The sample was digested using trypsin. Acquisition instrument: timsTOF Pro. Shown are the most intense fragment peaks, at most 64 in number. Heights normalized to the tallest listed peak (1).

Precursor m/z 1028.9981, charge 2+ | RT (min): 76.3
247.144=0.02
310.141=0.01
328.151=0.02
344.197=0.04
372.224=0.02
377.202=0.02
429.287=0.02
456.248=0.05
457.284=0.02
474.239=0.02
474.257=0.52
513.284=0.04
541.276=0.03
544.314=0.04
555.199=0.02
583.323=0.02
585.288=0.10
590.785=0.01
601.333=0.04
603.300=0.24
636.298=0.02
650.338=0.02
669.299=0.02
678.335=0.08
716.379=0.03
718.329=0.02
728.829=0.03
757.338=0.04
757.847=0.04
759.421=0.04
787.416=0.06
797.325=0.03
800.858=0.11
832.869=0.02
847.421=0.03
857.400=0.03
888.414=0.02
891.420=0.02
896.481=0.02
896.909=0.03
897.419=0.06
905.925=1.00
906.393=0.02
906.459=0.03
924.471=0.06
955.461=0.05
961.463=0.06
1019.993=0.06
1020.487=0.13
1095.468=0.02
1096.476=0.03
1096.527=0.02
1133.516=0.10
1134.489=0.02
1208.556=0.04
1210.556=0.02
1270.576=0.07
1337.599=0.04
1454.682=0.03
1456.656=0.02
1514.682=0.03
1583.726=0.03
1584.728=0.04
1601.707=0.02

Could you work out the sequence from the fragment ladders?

The precursor has m/z 1028.9981 and charge 2+, which gives a neutral mass of 2055.982 Da.

Start at 19.018 (water plus a proton) and follow the y series from the C-terminus:
y? 377.202: +358.184 = an unassigned stretch
y? 474.257: +97.055 = P
y? 603.300: +129.043 = E
y? 716.379: +113.079 = L/I
y? 847.421: +131.042 = M
y? 961.463: +114.042 = N
y? 1133.516: +172.053 = a gap, perhaps D + G
y? 1270.576: +137.060 = H
y? 1456.656: +186.080 = W
Subtracting the last y ion from MH+: 600.33 = an unassigned stretch

The b ladder begins at 1.007 (a proton) and is read from the N-terminus:
b2 247.144: +246.137 = a gap, perhaps F + V
b3 344.197: +97.053 = P
b4 457.284: +113.087 = L/I
b5 544.314: +87.030 = S
b6 601.333: +57.019 = G
b7 787.416: +186.083 = W
b8 924.471: +137.055 = H
b10 1096.527: +172.056 = a gap, perhaps D + G
b11 1210.556: +114.029 = N
b13 1454.682: +244.126 = a gap, perhaps F + P, or L/I + M
b14 1583.726: +129.044 = E

That gives <246.137>PLSGWH<172.056>NMLEP<358.184>; these steps do not settle the rest. Mass does not tell L from I, so L stands for either.

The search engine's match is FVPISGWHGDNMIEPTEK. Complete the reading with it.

246.137 = FV (calculated 246.137)
172.056 = GD (calculated 172.048)
358.184 = TEK (calculated 358.185)
Total: 2055.972 Da calculated, 2055.982 Da from the precursor.

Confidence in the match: secure
Fragment matches: 247.144 [b(2)] | 310.141 [internal EPT-H2O] | 328.151 [internal EPT] | 344.197 [b(3)] | 377.202 [y(3)] | 429.287 [a(4)] | 456.248 [y(4)-H2O] | 457.284 [b(4)] | 474.257 [y(4)] | 541.276 [internal PISGW] | 544.314 [b(5)] | 583.323 [b(6)-H2O] | 585.288 [y(5)-H2O] | 601.333 [b(6)] | 603.300 [y(5)] | 678.335 [internal PISGWH] | 716.379 [y(6)] | 728.829 [y(12)(2+)] | 757.338 [y(13)(2+)] | 759.421 [a(7)] | 787.416 [b(7)] | 800.858 [y(14)(2+)] | 847.421 [y(7)] | 857.400 [y(15)(2+)] | 891.420 [b(16)(2+)] | 896.481 [a(8)] | 896.909 [y(16)-H2O(2+)] | 897.419 [y(16)-NH3(2+)] | 905.925 [y(16)(2+)] | 906.459 [b(8)-H2O] | 924.471 [b(8)] | 955.461 [y(17)(2+)] | 961.463 [y(8)] | 1019.993 [prec-H2O(2+)] | 1020.487 [prec-NH3(2+)] | 1096.527 [b(10)] | 1133.516 [y(10)] | 1210.556 [b(11)] | 1270.576 [y(11)] | 1454.682 [b(13)] | 1456.656 [y(12)] | 1583.726 [b(14)] | 1584.728 [b(14) 13C]